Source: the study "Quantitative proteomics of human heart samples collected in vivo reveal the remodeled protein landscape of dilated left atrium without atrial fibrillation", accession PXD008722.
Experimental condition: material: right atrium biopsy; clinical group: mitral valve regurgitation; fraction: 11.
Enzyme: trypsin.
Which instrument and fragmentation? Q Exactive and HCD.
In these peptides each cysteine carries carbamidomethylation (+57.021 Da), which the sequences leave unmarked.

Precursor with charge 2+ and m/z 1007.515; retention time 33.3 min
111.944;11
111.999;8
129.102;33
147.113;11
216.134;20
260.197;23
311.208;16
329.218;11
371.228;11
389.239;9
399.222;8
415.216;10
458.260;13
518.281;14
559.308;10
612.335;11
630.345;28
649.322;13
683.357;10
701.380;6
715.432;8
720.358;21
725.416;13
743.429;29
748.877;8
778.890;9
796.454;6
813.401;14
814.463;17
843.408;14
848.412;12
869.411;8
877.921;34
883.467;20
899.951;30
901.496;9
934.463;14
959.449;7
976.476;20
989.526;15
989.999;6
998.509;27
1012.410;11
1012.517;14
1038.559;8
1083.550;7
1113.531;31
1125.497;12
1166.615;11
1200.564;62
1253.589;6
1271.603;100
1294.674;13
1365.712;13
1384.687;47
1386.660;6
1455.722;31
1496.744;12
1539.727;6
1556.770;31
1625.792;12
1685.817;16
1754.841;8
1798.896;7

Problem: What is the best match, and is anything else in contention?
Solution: SKLETAIASHQQAMEELK, 99%

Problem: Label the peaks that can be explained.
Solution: 129.10 is y1-H2O, 147.11 is y1, 216.13 is b2, 260.20 is y2, 311.21 is b3-H2O, 329.22 is b3, 371.23 is y3-H2O, 389.24 is y3, 415.22 is internal LETA, 458.26 is b4, 518.28 is y4, 559.31 is b5, 612.34 is b6-H2O, 630.35 is b6, 649.32 is y5, 683.36 is b13++, 715.43 is a7, 720.36 is y6, 725.42 is b7-H2O, 743.43 is b7, 748.88 is b14++, 778.89 is y14++, 796.45 is b8-H2O, 813.40 is b15++, 814.46 is b8, 843.41 is y15++, 848.41 is y7, 869.41 is b16-NH3++, 877.92 is b16++, 899.95 is y16++, 901.50 is b9, 934.46 is b17++, 959.45 is y8-NH3, 976.48 is y8, 998.51 is parent-H2O++, 1038.56 is b10, 1113.53 is y9, 1166.62 is b11, 1200.56 is y10, 1253.59 is y11-H2O, 1271.60 is y11, 1294.67 is b12, 1365.71 is b13, 1384.69 is y12, 1455.72 is y13, 1496.74 is b14, 1556.77 is y14, 1625.79 is b15, 1685.82 is y15, 1754.84 is b16, 1798.90 is y16

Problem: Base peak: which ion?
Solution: Assignment for m/z 1271.603: y11, i.e. the last 11 residues (ASHQQAMEELK), charge 1+.

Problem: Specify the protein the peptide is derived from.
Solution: CAP-Gly domain-containing linker protein 1 (CLIP1, P30622), residues 625 to 642.

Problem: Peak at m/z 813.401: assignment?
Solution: m/z 813.401 represents b15++, namely the first 15 residues (SKLETAIASHQQAME), charge 2+.